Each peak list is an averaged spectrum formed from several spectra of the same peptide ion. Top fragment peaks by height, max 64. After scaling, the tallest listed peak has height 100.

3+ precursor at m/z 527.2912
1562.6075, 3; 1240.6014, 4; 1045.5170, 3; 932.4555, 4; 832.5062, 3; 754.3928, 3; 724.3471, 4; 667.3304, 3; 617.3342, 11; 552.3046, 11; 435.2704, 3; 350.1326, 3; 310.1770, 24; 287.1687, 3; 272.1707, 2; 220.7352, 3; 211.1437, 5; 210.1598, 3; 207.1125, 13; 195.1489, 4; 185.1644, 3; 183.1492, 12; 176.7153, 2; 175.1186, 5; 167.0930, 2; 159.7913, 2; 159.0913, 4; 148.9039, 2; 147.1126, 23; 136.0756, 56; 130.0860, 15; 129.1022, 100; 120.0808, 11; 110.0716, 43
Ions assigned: y1 (147.1126); y2 (310.1770); y4 (552.3046); y5 (667.3304); y6 (724.3471); y8 (932.4555); y9 (1045.5170); y1-H2O (129.1022); y1-NH3 (130.0860); b2-H2O (210.1598); b2-NH3 (211.1437); immonium H (110.0716); immonium Y (136.0756)
Ranked matches:
- KVIGHLAHGN[Deamidated]LEYK (99%)
Formula: C72H114N20O20; Residues the ladder does not order: K1-H5, A7-H8, L11-E12

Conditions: Organism(s): Escherichia coli. Frag. method: HCD.